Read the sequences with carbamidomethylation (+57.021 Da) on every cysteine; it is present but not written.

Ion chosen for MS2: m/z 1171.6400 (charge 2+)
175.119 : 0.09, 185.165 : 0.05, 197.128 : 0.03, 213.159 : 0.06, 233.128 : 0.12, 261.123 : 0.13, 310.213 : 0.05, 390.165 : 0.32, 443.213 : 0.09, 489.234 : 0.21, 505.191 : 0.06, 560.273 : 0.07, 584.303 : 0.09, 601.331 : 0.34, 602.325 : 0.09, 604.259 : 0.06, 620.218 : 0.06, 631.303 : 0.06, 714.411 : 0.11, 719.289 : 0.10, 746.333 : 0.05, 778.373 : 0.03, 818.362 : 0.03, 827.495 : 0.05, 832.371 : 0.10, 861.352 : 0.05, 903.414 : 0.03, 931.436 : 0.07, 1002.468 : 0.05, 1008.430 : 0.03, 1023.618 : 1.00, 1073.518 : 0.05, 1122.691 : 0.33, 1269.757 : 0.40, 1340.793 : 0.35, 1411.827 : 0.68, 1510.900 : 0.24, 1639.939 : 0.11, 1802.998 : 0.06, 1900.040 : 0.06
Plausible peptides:
1. LVDDPYEVAAFVPVLLPSLER: 99%
Calculated mass: 2341.2569 Da; Precursor error: +3.6 ppm; Share of listed intensity explained: 91%; Bonds covered: 14 of 20; From protein: ABC transporter domain-containing protein (PANT1444_LOCUS2853, A0A7S0E382); Position in protein: 281-301; Order not shown by the fragments: L1-V2, P13-V14, P17-E20
Fragment ions: 175.119 is y1+ | 185.165 is a2+ | 197.128 is int(VP) | 213.159 is b2+ | 233.128 is int(PY-CO) | 261.123 is int(PY) | 310.213 is int(PVL) | 390.165 is int(PYE) | 443.213 is b4+ | 489.234 is int(PYEV) | 505.191 is int(DPYE) | 560.273 is int(PYEVA) | 584.303 is y5-NH3+ | 601.331 is y5+ | 631.303 is int(PYEVAA) | 714.411 is y6+ | 827.495 is y7+ | 832.371 is b7+ | 931.436 is b8+ | 1002.468 is b9+ | 1023.618 is y9+ | 1073.518 is b10+ | 1122.691 is y10+ | 1269.757 is y11+ | 1340.793 is y12+ | 1411.827 is y13+ | 1510.900 is y14+ | 1639.939 is y15+ | 1802.998 is y16+ | 1900.040 is y17+

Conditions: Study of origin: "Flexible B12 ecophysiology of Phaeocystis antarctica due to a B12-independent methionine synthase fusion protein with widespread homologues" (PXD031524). The sample was obtained from Phaeocystis antarctica. The peptides result from digestion with trypsin. The instrument was Q Exactive.